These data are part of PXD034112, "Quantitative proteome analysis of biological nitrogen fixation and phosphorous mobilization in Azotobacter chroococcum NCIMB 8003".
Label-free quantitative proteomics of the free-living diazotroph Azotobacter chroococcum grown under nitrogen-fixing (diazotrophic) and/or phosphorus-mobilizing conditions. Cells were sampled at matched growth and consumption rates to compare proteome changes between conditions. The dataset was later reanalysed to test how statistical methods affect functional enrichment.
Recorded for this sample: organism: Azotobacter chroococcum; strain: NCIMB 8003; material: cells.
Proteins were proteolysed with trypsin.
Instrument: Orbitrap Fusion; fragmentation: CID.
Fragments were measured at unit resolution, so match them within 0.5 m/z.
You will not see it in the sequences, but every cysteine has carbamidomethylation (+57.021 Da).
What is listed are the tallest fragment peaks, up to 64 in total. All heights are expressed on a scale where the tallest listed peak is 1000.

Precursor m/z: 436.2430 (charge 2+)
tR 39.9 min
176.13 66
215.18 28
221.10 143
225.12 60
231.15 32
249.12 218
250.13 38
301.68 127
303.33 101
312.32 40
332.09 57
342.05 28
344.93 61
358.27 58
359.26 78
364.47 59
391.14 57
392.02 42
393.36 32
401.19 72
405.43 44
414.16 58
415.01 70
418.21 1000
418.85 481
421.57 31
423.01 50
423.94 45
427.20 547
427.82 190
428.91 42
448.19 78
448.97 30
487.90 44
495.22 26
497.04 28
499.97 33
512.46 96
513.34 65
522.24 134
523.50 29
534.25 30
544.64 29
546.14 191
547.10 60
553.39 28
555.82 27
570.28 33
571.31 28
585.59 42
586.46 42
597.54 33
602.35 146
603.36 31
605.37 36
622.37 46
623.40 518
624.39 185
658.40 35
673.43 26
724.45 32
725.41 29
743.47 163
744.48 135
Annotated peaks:
- 359.26: y3
- 522.24: y4
- 623.40: y5
- 724.45: y6
- 249.12: b2
- 605.37: y5-H2O
- 303.33: y5-H2O(2+)
- 231.15: b2-H2O
- 332.09: b3-H2O
- 495.22: b4-H2O
- 221.10: a2
- 427.20: prec-H2O(2+)
- 624.39: y5+i
Best candidate: FTTYAIR - 95%
PTMs: none | Calculated mass: 870.4600 Da | Backbone bonds with an ion: 4 of 6 | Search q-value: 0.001